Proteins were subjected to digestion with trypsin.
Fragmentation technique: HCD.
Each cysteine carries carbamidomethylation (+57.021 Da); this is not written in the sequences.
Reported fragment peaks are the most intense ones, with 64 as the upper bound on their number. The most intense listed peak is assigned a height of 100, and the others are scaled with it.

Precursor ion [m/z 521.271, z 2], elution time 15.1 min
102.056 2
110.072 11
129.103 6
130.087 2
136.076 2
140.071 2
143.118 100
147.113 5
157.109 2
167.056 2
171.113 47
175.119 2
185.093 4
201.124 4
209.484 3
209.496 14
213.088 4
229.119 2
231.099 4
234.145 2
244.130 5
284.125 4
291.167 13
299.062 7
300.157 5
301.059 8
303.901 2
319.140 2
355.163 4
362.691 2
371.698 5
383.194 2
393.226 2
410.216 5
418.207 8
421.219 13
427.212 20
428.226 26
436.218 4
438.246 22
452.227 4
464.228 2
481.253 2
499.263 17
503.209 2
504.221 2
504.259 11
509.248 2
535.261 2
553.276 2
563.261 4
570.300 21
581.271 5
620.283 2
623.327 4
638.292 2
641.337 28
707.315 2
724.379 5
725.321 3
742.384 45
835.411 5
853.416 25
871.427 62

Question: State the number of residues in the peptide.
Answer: Its length is 11 residues.

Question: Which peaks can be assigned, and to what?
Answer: E immonium (102.056), H immonium (110.072), y1-H2O (129.103), y1-NH3 (130.087), a2 (143.118), y1 (147.113), b2 (171.113), int VE-CO (201.124), int ET-H2O (213.088), int VE (229.119), int ET (231.099), y2 (234.145), int TAA (244.130), y3 (291.167), b3 (300.157), y8-H2O++ (362.691), y8++ (371.698), b4-H2O (383.194), y4-H2O (410.216), y9-H2O++ (427.212), y4 (428.226), y9++ (436.218), y5-H2O (481.253), y5 (499.263), y6-NH3 (553.276), y6 (570.300), y7-H2O (623.327), y7 (641.337), y8-H2O (724.379), y8 (742.384), y9-H2O (853.416), y9 (871.427)

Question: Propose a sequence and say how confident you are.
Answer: AVETAAAHGSK
Confidence: very high, 99%